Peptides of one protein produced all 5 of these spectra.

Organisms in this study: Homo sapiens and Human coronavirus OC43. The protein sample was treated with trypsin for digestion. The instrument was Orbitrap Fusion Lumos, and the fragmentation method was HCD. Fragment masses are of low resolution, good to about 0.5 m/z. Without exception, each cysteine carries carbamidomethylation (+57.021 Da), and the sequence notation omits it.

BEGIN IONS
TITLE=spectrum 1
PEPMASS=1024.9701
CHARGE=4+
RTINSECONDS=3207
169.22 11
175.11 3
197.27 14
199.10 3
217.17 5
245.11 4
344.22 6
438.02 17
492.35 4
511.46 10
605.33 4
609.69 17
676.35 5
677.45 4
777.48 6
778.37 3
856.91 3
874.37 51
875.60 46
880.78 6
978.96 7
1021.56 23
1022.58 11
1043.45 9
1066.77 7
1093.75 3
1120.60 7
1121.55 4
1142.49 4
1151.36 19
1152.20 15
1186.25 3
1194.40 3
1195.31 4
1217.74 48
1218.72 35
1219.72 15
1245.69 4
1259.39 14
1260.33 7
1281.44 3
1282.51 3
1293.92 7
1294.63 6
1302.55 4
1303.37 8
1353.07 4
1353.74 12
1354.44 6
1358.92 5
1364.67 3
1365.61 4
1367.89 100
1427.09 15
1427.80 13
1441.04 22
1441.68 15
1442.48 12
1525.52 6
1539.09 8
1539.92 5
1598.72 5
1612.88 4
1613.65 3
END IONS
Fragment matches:
m/z 175.11: y_1 +R
m/z 492.35: y_4 +TSE
m/z 605.33: y_5 +L
m/z 676.35: y_6 +A
m/z 777.48: y_7 +T
m/z 874.37: y_8 +P
m/z 438.02: y_8++
m/z 1021.56: y_9 +F
m/z 511.46: y_9++
m/z 1120.60: y_10 +V
m/z 1217.74: y_11 +P
m/z 1364.67: y_12 +F
m/z 1043.45: b_19++
m/z 1093.75: b_20++ +T
m/z 1151.36: b_21++ +D
m/z 1259.39: b_23++ +SE
m/z 1539.09: b_28++
m/z 609.69: b_11++ or y_11++
m/z 1441.04: y_26++ or b_26++
m/z 778.37: y_7 iso1
m/z 1022.58: y_9 iso1
m/z 1121.55: y_10 iso1
m/z 1218.72: y_11 iso1
Suggested sequence: GDEADDERSELISEGRPVETDSESEFPVFPTALTSER
Probability: 99%
Also possible: none in contention

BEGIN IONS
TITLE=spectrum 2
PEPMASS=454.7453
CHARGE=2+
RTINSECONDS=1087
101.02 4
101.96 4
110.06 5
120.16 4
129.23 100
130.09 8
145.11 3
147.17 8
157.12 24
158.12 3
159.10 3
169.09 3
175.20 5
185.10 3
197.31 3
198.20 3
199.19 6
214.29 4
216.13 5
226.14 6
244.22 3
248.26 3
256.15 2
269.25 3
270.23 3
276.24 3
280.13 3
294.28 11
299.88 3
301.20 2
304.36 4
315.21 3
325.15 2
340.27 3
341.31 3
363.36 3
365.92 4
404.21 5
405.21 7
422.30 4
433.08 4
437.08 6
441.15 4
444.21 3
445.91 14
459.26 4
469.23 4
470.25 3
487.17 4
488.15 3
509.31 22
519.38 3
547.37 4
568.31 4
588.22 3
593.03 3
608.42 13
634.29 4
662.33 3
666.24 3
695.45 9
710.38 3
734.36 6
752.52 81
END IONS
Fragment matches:
m/z 147.17: y_1 +K
m/z 294.28: y_2 +F
m/z 422.30: y_3 +Q
m/z 509.31: y_4 +S
m/z 608.42: y_5 +V
m/z 695.45: y_6 +S
m/z 752.52: y_7 +G
m/z 157.12: b_2 +GV
m/z 301.20: b_4 +GS
m/z 276.24: y_2-H2O
m/z 469.23: b_6-H2O
m/z 129.23: a_2
m/z 445.91: precursor-H2O++
m/z 120.16: immonium F
Suggested sequence: GVGSVSQFK
Probability: 99%
Also possible: none in contention

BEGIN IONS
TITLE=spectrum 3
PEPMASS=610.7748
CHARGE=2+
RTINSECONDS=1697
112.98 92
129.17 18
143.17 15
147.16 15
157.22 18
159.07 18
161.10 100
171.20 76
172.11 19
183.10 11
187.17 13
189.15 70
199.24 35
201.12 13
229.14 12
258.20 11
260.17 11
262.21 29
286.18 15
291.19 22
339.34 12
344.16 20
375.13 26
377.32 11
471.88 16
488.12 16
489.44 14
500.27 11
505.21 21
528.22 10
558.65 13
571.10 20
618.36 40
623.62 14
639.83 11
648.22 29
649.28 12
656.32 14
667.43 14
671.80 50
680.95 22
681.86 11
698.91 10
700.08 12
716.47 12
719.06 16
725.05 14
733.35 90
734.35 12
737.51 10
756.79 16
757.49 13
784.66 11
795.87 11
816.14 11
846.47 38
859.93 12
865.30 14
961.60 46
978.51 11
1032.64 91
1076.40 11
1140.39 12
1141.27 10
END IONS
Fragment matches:
m/z 147.16: y_1 +K
m/z 262.21: y_2 +D
m/z 377.32: y_3 +D
m/z 505.21: y_4 +Q
m/z 618.36: y_5 +I
m/z 733.35: y_6 +D
m/z 846.47: y_7 +I
m/z 961.60: y_8 +D
m/z 1032.64: y_9 +A
m/z 189.15: b_2 +GM
m/z 260.17: b_3 +A
m/z 375.13: b_4 +D
m/z 716.47: b_7 +IDI
m/z 129.17: y_1-H2O
m/z 171.20: b_2-H2O
m/z 161.10: a_2
m/z 734.35: y_6 iso1
Suggested sequence: GMADIDIQDDK
Probability: 99%
Also possible: none in contention

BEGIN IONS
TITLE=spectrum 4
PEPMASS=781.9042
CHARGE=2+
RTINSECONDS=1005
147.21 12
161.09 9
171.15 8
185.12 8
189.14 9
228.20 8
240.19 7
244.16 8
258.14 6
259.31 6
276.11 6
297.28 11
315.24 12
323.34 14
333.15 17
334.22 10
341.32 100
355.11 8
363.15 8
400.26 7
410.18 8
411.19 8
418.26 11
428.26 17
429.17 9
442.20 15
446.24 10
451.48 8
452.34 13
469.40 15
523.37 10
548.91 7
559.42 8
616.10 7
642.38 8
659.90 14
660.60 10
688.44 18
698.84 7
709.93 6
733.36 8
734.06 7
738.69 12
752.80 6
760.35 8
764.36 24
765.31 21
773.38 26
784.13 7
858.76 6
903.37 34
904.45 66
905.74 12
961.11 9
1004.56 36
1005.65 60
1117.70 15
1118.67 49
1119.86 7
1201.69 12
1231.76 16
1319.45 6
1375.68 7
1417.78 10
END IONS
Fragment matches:
m/z 147.21: y_1 +K
m/z 276.11: y_2 +E
m/z 363.15: y_3 +S
m/z 903.37: y_8
m/z 452.34: y_8++
m/z 1004.56: y_9 +T
m/z 1117.70: y_10 +L
m/z 616.10: y_11++ +L
m/z 738.69: y_14++ +TGS
m/z 189.14: b_2 +ST
m/z 333.15: b_4 +GS
m/z 446.24: b_5 +L
m/z 660.60: b_7 +LT
m/z 258.14: y_2-H2O
m/z 171.15: b_2-H2O
m/z 228.20: b_3-H2O
m/z 315.24: b_4-H2O
m/z 428.26: b_5-H2O
m/z 642.38: b_7-H2O
m/z 161.09: a_2
m/z 418.26: a_5
Suggested sequence: STGSLLTPTRGESEK
Probability: 99%
Also possible: none in contention

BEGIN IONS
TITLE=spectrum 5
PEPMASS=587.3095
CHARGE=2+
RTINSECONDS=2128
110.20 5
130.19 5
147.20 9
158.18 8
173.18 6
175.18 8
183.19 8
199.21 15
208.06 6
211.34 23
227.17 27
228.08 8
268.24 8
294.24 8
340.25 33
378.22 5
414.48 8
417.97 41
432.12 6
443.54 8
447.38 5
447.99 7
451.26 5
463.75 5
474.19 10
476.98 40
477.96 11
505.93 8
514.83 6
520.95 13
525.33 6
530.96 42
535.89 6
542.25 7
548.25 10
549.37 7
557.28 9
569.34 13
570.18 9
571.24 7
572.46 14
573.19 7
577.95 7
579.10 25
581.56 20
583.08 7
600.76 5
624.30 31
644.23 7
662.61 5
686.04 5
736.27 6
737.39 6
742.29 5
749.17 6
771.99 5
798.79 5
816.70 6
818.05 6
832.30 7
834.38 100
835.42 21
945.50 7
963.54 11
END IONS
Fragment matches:
m/z 147.20: y_1 +K
m/z 476.98: y_4 +TND
m/z 624.30: y_5 +F
m/z 834.38: y_7 +PL
m/z 417.97: y_7++
m/z 963.54: y_8 +E
m/z 530.96: y_9++ +P
m/z 211.34: b_2 +LP
m/z 340.25: b_3 +E
m/z 130.19: y_1-NH3
m/z 945.50: y_8-H2O
m/z 183.19: a_2
m/z 477.96: y_4 iso1
m/z 835.42: y_7 iso1
Suggested sequence: LPEPLFTNDK
Probability: 99%
Also possible: none in contention

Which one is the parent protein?
Rho GTPase-activating protein 21 (ARHGAP21, Q5T5U3, Homo sapiens).